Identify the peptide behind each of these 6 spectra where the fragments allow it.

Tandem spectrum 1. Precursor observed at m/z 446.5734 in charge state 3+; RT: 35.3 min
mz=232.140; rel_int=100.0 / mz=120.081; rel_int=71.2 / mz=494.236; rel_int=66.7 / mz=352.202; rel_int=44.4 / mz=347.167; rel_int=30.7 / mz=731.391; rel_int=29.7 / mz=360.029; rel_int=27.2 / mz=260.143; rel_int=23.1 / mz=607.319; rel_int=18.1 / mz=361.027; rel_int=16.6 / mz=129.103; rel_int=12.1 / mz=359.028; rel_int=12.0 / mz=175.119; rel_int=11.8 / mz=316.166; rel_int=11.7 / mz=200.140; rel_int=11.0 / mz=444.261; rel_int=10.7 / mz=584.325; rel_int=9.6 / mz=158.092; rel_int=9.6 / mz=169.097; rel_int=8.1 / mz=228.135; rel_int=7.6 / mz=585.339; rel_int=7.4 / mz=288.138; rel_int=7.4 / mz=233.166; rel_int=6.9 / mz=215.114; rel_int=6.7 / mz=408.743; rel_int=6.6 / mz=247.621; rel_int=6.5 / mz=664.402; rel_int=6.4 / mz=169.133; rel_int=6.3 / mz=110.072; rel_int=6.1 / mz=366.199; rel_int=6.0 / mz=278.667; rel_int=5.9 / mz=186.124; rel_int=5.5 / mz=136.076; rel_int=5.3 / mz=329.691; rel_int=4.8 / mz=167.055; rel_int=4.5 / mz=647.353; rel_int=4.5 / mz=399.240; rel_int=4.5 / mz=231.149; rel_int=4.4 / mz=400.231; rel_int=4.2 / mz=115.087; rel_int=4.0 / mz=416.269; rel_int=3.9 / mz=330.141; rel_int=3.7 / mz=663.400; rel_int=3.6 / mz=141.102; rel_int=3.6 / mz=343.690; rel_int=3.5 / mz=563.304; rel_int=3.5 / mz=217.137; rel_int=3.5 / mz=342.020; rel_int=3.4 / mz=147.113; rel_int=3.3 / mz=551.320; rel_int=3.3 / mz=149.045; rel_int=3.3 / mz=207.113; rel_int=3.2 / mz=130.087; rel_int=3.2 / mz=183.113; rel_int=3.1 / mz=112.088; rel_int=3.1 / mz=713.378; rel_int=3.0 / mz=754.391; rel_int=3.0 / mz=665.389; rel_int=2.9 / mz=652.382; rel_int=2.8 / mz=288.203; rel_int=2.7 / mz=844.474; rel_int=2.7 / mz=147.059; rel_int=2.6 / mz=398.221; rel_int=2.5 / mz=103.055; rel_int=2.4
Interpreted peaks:
  175.119 y1+
  232.140 y2+
  347.167 y3+
  494.236 y4+
  247.621 y4++
  607.319 y5+
  754.391 y6+
  288.138 b2+
  584.325 b5+
  731.391 b6+
  366.199 b6++
  844.474 b7+
  158.092 y1-NH3+
  215.114 y2-NH3+
  330.141 y3-NH3+
  398.221 b3-H2O+
  713.378 b6-H2O+
  147.059 a1+
  260.143 a2+
  141.102 int(PA-CO)
  169.097 int(PA)
  316.166 int(PAF)
  444.261 int(KPAF)
  112.088 imm. R-NH3
  120.081 imm. F
Proposed sequence: (carb)-MLKPAFIFDGR
Probability: 65%
Other candidates: anything else 35%
Neutral mass: 1336.698 Da

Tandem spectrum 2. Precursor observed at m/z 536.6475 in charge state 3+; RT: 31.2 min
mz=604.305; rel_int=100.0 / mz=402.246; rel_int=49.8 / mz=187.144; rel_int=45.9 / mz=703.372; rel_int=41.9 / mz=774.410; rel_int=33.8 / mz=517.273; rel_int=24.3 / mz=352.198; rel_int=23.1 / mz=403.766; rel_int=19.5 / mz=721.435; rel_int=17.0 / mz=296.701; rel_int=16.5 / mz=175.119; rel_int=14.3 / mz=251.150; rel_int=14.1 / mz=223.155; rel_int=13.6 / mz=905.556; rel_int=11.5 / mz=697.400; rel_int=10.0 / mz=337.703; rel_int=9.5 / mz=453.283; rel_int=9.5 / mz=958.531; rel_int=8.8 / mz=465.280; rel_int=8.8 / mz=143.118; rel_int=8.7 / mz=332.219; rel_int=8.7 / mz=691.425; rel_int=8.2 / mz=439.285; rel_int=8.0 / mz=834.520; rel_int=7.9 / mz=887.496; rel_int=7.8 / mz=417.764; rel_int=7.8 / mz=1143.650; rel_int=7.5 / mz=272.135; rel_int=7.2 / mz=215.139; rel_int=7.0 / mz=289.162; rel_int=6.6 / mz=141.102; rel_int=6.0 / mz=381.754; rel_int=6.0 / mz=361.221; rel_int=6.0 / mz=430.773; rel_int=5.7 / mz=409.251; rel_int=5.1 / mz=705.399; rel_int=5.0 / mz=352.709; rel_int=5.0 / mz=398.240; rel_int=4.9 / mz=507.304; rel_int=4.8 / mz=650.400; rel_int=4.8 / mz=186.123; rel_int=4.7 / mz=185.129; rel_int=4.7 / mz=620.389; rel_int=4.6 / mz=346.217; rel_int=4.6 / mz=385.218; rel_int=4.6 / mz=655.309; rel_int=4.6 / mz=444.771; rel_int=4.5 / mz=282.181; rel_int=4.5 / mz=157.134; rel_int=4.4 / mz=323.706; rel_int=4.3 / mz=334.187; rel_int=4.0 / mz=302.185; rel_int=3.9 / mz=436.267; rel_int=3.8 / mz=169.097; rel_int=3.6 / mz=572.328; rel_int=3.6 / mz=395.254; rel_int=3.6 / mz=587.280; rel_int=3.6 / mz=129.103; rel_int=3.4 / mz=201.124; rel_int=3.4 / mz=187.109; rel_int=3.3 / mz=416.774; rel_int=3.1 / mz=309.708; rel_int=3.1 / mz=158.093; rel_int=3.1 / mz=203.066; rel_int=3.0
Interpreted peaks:
  175.119 y1+
  289.162 y2+
  402.246 y3+
  517.273 y4+
  604.305 y5+
  703.372 y6+
  774.410 y7+
  887.496 y8+
  958.531 y9+
  1143.650 y10+
  572.328 y10++
  697.400 y12++
  215.139 b2+
  352.198 b3+
  465.280 b4+
  650.400 b5+
  721.435 b6+
  361.221 b6++
  834.520 b7+
  417.764 b7++
  905.556 b8+
  453.283 b8++
  158.093 y1-NH3+
  272.135 y2-NH3+
  385.218 y3-NH3+
  587.280 y5-NH3+
  334.187 b3-H2O+
  352.709 b6-NH3++
  409.251 b7-NH3++
  444.771 b8-NH3++
  187.144 a2+
  157.134 int(AL-CO)
  169.097 int(VS-H2O)
  185.129 int(AL)
  187.109 int(VS)
  203.066 int(SD)
  223.155 int(LH-CO)
  251.150 int(LH)
  436.267 int(HIK(cam))
  507.304 int(HIK(cam)A)
Proposed sequence: TLHIK(cam)ALAVSDLNR
Probability: 90%
Calculated monoisotopic mass: 1606.9155 Da
Precursor error: +3.2 ppm
Neutral mass: 1606.921 Da
Order not shown by the fragments: T1-L2

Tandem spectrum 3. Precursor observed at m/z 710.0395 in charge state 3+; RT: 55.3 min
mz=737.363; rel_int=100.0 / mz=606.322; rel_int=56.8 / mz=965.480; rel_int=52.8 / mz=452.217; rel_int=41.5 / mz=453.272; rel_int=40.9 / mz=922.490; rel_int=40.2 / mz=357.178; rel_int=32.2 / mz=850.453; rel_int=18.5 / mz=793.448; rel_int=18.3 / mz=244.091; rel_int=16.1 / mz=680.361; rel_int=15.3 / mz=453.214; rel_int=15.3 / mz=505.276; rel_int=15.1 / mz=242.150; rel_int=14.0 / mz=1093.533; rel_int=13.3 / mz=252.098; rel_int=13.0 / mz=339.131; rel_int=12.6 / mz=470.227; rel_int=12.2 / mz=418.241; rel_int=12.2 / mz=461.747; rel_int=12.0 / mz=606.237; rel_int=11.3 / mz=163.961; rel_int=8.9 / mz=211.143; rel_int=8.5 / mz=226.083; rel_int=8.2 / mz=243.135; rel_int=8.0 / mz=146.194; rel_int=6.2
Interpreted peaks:
  418.241 y4+
  505.276 y5+
  606.322 y6+
  737.363 y7+
  850.453 y8+
  965.480 y9+
  1093.533 y10+
  470.227 b4+
  680.361 b6+
  793.448 b7+
  922.490 b8+
  252.098 b2-H2O+
  339.131 b3-H2O+
  452.217 b4-H2O+
  211.143 int(LP)
  242.150 int(LQ)
  243.135 int(LE)
  244.091 int(QD)
  357.178 int(LQD)
  453.272 int(PLLE)
Proposed sequence: (cam)-DPSLPLLELQDIMTSVSGR
Probability: 60%
Other candidates: D(cam)PSLPLLELQDIMTSVSGR 10%; anything else 30%
Neutral mass: 2127.097 Da

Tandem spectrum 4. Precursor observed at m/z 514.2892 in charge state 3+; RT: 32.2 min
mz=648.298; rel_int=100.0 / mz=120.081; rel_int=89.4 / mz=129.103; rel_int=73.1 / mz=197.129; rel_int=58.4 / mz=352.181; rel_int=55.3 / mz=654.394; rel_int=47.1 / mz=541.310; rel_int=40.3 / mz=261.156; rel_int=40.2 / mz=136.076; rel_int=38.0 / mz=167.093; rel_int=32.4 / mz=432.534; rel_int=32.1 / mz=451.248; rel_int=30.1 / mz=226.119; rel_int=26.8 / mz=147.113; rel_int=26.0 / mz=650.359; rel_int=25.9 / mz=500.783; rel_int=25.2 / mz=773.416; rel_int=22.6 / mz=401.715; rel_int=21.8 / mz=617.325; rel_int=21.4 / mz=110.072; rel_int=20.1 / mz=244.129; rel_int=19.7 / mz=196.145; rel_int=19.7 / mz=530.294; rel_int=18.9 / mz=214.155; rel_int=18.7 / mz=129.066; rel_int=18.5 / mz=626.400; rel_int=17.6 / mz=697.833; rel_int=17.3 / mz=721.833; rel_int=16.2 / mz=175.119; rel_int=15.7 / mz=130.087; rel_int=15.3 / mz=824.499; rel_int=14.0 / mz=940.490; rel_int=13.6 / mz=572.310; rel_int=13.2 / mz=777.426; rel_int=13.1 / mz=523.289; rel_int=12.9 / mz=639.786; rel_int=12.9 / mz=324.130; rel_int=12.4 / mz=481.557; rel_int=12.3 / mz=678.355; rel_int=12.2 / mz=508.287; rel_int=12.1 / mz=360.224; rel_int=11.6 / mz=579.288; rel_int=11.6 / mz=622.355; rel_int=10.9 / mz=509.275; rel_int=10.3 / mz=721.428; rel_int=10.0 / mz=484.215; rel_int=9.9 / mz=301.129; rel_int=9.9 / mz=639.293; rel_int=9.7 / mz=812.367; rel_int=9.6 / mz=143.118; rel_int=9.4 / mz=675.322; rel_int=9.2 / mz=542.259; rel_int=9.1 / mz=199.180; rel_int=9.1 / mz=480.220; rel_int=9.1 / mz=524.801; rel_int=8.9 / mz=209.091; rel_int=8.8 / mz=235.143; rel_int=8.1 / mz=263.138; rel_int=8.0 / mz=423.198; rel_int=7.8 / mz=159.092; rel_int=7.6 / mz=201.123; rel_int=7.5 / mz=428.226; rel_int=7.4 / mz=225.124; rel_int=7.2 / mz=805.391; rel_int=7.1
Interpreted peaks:
  147.113 y1+
  261.156 y2+
  360.224 y3+
  523.289 y4+
  622.355 y5+
  721.428 y6+
  572.310 y9++
  650.359 y11++
  129.103 y1-H2O+
  130.087 y1-NH3+
  244.129 y2-NH3+
  225.124 b2-NH3+
  509.275 b5-H2O+
  352.181 b6-H2O++
  401.715 b7-H2O++
  451.248 b8-H2O++
  500.783 b9-H2O++
  214.155 a2+
  508.287 precursor-H2O+++
  423.198 int(VEH(cam))
  480.220 int(GVEH(cam))
  110.072 imm. H
  136.076 imm. Y
Proposed sequence: QIGVEH(cam)VVVYVNK
Probability: 65%
Other candidates: QIGVE(cam)HVVVYVNK 5%; anything else 30%
Neutral mass: 1539.846 Da

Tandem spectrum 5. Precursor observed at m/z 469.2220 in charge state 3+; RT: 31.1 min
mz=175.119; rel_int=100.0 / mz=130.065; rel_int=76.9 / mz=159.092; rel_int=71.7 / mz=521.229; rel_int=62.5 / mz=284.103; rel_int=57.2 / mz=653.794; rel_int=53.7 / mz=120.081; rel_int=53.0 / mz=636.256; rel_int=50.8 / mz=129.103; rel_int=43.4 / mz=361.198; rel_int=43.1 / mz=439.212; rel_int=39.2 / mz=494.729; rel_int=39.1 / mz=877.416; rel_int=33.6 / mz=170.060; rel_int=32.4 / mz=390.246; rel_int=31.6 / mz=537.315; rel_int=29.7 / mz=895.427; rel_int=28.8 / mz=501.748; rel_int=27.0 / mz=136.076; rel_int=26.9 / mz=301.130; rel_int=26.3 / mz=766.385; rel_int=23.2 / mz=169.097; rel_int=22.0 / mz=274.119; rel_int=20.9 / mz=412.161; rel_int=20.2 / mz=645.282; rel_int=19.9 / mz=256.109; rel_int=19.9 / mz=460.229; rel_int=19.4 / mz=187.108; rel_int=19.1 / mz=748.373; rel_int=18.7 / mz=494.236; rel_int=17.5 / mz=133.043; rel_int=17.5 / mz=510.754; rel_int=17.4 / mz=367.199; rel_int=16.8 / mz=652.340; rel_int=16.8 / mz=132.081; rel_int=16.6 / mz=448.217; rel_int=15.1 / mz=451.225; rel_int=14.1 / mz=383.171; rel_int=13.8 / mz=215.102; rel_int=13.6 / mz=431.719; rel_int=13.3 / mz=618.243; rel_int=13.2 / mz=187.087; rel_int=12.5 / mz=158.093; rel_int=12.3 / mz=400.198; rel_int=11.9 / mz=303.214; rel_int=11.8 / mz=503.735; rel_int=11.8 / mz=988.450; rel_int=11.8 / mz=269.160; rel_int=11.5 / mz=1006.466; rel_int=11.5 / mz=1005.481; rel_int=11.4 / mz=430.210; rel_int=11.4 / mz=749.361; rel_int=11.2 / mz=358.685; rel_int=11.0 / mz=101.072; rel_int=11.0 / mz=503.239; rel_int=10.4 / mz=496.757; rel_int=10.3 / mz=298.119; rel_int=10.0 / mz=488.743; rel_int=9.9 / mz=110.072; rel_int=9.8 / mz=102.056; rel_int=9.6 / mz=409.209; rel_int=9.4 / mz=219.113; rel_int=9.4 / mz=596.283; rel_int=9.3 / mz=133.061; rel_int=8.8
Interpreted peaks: no ion series assigned
Proposed sequence: none found
Neutral mass: 1404.644 Da

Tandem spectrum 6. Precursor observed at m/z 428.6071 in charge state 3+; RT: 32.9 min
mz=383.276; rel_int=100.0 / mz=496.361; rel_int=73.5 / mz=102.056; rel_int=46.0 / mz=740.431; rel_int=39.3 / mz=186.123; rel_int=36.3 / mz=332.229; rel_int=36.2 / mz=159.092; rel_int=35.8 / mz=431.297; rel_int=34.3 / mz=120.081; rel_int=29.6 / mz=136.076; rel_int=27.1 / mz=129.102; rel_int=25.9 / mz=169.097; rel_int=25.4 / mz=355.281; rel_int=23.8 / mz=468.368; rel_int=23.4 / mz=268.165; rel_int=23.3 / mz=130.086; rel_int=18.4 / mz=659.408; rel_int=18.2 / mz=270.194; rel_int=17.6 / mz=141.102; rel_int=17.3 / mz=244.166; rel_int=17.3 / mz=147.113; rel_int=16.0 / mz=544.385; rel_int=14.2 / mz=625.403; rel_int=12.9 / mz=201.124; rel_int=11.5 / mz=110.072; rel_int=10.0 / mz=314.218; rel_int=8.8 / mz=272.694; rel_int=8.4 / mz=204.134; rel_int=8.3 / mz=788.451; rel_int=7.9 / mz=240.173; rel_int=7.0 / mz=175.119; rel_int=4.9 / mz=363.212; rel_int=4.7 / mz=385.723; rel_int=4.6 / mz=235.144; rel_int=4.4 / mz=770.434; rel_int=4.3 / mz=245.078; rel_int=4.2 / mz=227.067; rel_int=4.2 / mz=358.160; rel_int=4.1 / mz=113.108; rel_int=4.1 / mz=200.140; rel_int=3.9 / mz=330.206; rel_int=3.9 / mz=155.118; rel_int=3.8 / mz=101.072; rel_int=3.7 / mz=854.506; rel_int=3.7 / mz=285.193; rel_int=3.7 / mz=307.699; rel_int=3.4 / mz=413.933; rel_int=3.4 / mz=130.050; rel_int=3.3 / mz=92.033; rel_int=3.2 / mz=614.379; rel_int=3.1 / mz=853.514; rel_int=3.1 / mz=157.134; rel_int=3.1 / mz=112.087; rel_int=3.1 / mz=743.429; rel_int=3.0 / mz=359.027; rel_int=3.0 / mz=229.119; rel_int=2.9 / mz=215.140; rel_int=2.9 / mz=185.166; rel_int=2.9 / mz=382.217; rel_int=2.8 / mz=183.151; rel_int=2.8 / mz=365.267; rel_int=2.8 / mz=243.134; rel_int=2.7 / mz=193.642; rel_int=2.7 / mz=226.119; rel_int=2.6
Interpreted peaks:
  147.113 y1+
  332.229 y2+
  431.297 y3+
  544.385 y4+
  272.694 y4++
  659.408 y5+
  330.206 y5++
  788.451 y6+
  270.194 b2+
  383.276 b3+
  496.361 b4+
  625.403 b5+
  740.431 b6+
  853.514 b7+
  129.102 y1-H2O+
  130.086 y1-NH3+
  314.218 y2-H2O+
  770.434 y6-H2O+
  385.723 y6-H2O++
  365.267 b3-H2O+
  240.173 b4-NH3++
  355.281 a3+
  468.368 a4+
  201.124 int(DL-CO)
  215.140 int(LE-CO)
  227.067 int(ED-H2O)
  229.119 int(DL)
  243.134 int(LE)
  245.078 int(ED)
  285.193 int(VK(cam))
  358.160 int(LED)
  102.056 imm. E
  112.087 imm. R-NH3
Proposed sequence: RLLLEDLVK(cam)K
Probability: 75%
Other candidates: anything else 25%
Neutral mass: 1282.799 Da

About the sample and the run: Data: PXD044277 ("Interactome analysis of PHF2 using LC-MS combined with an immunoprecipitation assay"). The sample derives from Homo sapiens. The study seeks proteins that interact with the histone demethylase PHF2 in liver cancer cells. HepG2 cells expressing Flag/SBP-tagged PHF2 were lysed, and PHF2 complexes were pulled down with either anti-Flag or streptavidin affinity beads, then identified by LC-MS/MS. Conditions of this sample: strain: HepG2; material: cells; genotype: overexpression of Flag/SBP-tagged PHF2; extract: streptavidin affinity pull-down; treatment: bait: Flag/SBP-PHF2. The proteins were cleaved with trypsin. The instrument was Q Exactive, and the fragmentation method was HCD.